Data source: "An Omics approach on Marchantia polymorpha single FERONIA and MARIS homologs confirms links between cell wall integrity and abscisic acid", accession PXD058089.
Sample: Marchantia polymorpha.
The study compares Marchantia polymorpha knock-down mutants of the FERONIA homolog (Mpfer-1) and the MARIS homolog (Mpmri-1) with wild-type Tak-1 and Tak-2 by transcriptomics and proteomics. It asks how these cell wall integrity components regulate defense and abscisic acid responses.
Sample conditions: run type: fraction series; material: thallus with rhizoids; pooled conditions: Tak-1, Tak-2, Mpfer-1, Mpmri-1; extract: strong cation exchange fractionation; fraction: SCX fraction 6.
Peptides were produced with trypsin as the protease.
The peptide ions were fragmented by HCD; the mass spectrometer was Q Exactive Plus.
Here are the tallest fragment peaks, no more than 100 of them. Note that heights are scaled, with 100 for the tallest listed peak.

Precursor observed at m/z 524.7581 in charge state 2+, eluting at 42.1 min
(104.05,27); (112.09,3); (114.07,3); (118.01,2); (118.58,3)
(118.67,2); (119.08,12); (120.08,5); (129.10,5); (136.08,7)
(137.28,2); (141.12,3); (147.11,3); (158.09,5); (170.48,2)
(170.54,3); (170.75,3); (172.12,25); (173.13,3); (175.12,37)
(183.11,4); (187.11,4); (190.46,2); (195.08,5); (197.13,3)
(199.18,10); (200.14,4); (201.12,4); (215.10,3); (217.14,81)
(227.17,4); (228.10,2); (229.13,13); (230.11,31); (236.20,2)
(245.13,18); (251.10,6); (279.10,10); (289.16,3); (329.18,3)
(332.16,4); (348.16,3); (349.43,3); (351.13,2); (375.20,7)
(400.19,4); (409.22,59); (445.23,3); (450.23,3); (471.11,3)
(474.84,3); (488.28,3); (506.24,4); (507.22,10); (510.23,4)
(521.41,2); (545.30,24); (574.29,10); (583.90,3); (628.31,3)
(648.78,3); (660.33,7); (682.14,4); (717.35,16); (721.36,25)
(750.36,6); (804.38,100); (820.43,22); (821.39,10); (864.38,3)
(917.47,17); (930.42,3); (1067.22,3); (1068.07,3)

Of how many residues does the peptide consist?
Residue count: 10.

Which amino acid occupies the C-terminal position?
R (arginine).

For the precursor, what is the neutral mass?
1047.502 Da. Working: subtract the proton mass 1.00728 from the m/z, then multiply by 2.

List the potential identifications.
MLSGDGLAER (0.99)

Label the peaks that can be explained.
- 175.12: y1
- 375.20: y3
- 488.28: y4
- 545.30: y5
- 660.33: y6
- 717.35: y7
- 804.38: y8
- 917.47: y9
- 245.13: b2
- 332.16: b3
- 158.09: y1-NH3
- 450.23: y9-H2O²⁺
- 217.14: a2
- 173.13: internal LS-CO
- 183.11: internal LS-H2O
- 201.12: internal LS
- 104.05: imm(M)
- 112.09: imm(R-NH3)
Another precursor seems to contribute: TQVFGVENR/2 at m/z 525.27, with b2 230.11, y2 289.16, b3 329.18, y5 574.29, y6 721.36, y7 820.43